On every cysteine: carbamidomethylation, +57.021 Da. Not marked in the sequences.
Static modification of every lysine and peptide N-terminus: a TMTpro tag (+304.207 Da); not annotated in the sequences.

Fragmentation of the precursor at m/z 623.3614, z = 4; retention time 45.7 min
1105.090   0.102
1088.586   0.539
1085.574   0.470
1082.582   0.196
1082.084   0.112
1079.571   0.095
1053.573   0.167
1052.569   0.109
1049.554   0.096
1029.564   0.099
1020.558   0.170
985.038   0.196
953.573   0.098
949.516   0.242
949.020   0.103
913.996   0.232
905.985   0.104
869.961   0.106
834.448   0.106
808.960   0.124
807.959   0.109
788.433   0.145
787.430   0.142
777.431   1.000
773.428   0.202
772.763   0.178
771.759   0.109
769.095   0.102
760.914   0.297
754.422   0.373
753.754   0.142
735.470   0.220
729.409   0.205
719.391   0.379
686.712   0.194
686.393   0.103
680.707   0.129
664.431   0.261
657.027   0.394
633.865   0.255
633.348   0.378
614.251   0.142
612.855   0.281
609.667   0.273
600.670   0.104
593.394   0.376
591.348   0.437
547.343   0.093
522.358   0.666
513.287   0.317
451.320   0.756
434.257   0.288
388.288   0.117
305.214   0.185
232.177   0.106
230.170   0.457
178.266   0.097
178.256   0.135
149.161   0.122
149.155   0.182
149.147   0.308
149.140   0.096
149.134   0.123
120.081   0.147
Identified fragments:
451.32 → y1
522.36 → y2
593.39 → y3
664.43 → y4
735.47 → y5
953.57 → y7
612.86 → y9^2
591.35 → y11^3
686.39 → y14^3
434.26 → b1
547.34 → b2
719.39 → b4
633.87 → b6^2
513.29 → b8^3
914.00 → b11^2
609.67 → b11^3
949.52 → b12^2
633.35 → b12^3
985.04 → b13^2
657.03 → b13^3
1020.56 → b14^2
680.71 → b14^3
760.91 → b8-NH3^2
834.45 → b9-NH3^2
869.96 → b10-NH3^2
120.08 → imm. F
305.21 → cleaved tag
What it could be:
- EIGDKDRDFAAAAAK | confident, 99%
PTMs: only the fixed ones; Chemical formula: C91[13C]21H183N23[15N]6O33; Calculated monoisotopic mass: 2489.4060 Da; Bond coverage: 10 of 14; Residues whose order the peaks leave open: G3-D4, K5-D6, R7-D8, F9-A10

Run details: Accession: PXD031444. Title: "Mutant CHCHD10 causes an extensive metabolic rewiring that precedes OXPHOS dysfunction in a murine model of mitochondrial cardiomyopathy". Species of origin: Mus musculus. The sample: material: heart. For digestion, trypsin was used. Data were collected with HCD fragmentation on Orbitrap Fusion Lumos.